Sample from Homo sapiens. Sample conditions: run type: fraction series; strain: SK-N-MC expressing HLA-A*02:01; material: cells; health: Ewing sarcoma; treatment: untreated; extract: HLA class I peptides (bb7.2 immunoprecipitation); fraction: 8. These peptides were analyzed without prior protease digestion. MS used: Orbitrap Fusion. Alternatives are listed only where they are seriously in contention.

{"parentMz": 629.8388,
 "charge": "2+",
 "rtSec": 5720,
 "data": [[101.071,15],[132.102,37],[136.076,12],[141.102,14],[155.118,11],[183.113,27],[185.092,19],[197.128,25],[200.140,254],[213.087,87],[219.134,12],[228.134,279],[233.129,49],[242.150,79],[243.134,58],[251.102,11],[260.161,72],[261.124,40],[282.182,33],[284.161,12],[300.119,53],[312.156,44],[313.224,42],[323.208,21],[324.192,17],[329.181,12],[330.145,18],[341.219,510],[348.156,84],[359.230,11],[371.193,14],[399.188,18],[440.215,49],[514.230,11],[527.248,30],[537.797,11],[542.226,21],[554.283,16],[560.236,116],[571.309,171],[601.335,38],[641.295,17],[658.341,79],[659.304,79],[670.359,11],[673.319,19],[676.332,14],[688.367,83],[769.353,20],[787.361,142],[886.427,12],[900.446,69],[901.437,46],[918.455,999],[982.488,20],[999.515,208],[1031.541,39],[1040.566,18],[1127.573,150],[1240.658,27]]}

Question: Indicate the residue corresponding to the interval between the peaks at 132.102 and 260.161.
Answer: The separation is 128.059, consistent with glutamine (Q) at residue mass 128.059.

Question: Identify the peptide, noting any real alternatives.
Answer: NLIPYSPDVQI
Estimated confidence: 99%
Lower-ranked matches: none

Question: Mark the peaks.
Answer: {"101.07": "Q immonium", "132.10": "y1", "136.08": "Y immonium", "185.09": "internal-SP", "200.14": "a2", "213.09": "internal-PD", "228.13": "b2", "233.13": "internal-PY-CO", "242.15": "y2-H2O", "243.13": "y2-NH3", "251.10": "internal-YS", "260.16": "y2", "261.12": "internal-PY", "300.12": "internal-SPD", "312.16": "internal-PDV", "313.22": "a3", "323.21": "b3-H2O", "324.19": "b3-NH3", "330.15": "internal-PYS-H2O", "341.22": "b3", "348.16": "internal-PYS", "359.23": "y3", "399.19": "internal-SPDV", "440.22": "internal-PDVQ", "554.28": "y5-NH3", "560.24": "internal-PYSPD", "571.31": "y5", "601.34": "b5", "658.34": "y6", "659.30": "internal-PYSPDV", "670.36": "b6-H2O", "688.37": "b6", "900.45": "b8", "901.44": "y8-NH3", "918.46": "y8", "982.49": "b9-NH3", "999.52": "b9", "1031.54": "y9", "1127.57": "b10"}

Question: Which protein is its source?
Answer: ER membrane protein complex subunit 1 (EMC1, Q8N766), residues 894 to 904.

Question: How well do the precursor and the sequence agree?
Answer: From the calculated m/z, 629.8375, an error of +2.0 ppm follows.

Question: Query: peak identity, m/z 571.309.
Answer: The signal at m/z 571.309 corresponds to y5, namely the last 5 residues (PDVQI), charge 1+.

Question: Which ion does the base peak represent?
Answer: At m/z 918.455: y8, corresponding to the last 8 residues (PYSPDVQI), charge 1+.